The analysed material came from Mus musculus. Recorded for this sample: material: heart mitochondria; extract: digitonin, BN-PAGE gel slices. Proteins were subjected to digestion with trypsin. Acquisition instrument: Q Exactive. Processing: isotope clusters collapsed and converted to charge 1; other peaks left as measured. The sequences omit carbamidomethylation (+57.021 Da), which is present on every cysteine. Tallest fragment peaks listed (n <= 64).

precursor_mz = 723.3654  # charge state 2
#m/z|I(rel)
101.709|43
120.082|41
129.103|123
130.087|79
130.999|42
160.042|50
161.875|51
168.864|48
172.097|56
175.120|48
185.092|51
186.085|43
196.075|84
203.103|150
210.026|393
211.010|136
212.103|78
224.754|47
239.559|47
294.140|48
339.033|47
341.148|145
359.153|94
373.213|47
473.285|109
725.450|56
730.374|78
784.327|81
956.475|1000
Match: TTSSIPEAGEGQIR
Probability correct: 90%
Calculated mass: 1444.7158 Da; Matched intensity: 46%; Bond coverage: 5 of 13; Taxon: Mus musculus; Measured neutral mass: 1444.716 Da; Specificity: one end was not made by the enzyme; Residues whose order the peaks leave open: S3-I5, P6-E7, A8-E10, G11-I13
Fragment ions: 956.475 y9, 203.103 b2, 473.285 y4, 359.153 b4-H2O, 730.374 y7, 185.092 b2-H2O, 175.120 y1